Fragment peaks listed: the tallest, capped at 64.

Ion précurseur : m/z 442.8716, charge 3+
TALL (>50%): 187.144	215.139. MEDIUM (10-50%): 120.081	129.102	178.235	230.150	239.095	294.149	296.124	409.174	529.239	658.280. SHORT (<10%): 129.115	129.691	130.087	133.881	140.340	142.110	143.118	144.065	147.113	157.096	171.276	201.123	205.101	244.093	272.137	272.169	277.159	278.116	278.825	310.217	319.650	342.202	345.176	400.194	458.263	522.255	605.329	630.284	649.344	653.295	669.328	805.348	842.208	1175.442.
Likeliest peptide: DRQEEFIDM[Oxidation]K
Reliability: confident
PTMs: oxidation on M9; Formula: C55H87N15O21S; Monoisotopic mass: 1325.5922 Da; Mass error: +0.6 ppm; Matched intensity: 43%; Bonds covered: 8 of 9; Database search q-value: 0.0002; From protein: Serine/arginine repetitive matrix protein 2 isoform X2 (LOC113508757, A0A7E5X4P5); Taxon: Trichoplusia ni; Precursor neutral mass: 1325.593 Da; Order not shown by the fragments: D1-R2
Assignments: 147.113 -> y1+, 294.149 -> y2+, 409.174 -> y3+, 522.255 -> y4+, 669.328 -> y5+, 272.137 -> b2+, 400.194 -> b3+, 529.239 -> b4+, 658.280 -> b5+, 805.348 -> b6+, 129.102 -> y1-H2O+, 130.087 -> y1-NH3+, 230.150 -> y2-CH4SO+, 345.176 -> y3-CH4SO+, 458.263 -> y4-CH4SO+, 605.329 -> y5-CH4SO+, 630.284 -> a5+, 120.081 -> immonium F, 129.115 -> immonium R

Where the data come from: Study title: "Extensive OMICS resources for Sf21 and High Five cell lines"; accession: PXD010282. The study's record names Spodoptera frugiperda and Trichoplusia ni. The sample: strain: High Five; material: cells; extract: tryptic peptides, high pH reversed-phase prefractionated; method: MaxQuant Andromeda peak list, HCD FTMS. Proteins were cut into peptides with trypsin. Charge deconvolution was applied to those fragments whose charge was readable.